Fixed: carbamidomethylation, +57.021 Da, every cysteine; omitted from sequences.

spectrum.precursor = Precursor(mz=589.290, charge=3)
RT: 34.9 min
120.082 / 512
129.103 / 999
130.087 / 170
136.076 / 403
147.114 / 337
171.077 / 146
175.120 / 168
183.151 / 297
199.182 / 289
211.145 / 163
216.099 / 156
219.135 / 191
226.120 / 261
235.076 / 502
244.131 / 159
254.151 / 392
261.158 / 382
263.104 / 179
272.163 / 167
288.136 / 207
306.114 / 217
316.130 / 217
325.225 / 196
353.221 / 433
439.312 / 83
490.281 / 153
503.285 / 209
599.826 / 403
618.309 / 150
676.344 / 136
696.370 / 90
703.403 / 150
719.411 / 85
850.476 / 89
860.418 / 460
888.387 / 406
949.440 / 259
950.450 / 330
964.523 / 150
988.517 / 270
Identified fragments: 147.114 -> y(1) +K, 261.158 -> y(2) +N, 503.285 -> y(4) +EI, 618.309 -> y(5) +D, 860.418 -> y(7) +NQ, 988.517 -> y(8) +K, 599.826 -> y(10)^2 +PL, 235.076 -> b(2) +M(ox)S, 306.114 -> b(3) +A, 129.103 -> y(1)-H2O, 130.087 -> y(1)-NH3, 244.131 -> y(2)-NH3, 171.077 -> b(2)-CH4SO, 696.370 -> int. PLKNQD, 120.082 -> Imm-F
Potential peptides:
* M(ox)SAFDPLKNQDEINK, 99%
PTMs: oxidation on M1; Molecular formula: C75H120N20O27S; Calculated monoisotopic mass: 1764.8353 Da; Explained intensity: 47%; Protein's organism: Homo sapiens

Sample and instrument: Sample species: Homo sapiens. Fragmentation was done with HCD.